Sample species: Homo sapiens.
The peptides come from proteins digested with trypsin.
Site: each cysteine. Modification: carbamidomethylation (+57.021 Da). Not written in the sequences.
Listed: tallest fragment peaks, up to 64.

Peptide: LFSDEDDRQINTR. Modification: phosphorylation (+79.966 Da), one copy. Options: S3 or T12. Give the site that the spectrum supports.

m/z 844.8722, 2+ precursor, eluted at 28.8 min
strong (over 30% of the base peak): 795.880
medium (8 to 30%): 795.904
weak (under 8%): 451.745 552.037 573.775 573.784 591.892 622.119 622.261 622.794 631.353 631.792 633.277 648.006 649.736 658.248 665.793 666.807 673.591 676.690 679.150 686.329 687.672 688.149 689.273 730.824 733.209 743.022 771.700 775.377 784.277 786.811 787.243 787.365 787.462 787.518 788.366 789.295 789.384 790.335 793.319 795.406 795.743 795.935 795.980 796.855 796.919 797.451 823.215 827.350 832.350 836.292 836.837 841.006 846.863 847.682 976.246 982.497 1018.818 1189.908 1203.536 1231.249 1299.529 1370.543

Result: site S3, LFS[Phospho]DEDDRQINTR. y7^2 at 451.745, y9^2 at 573.775 and y6 at 787.462 will fit S3 but will not fit T12.

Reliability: 0.99
Peak labels:
- 795.880: parent-H3PO4^2
- 787.462: y6
- 573.775: y9^2
- 665.793: y11-H3PO4^2
- 451.745: y7^2
- 631.353: y5
- 787.243: b6
- 1299.529: b10
- 689.273: b6-H3PO4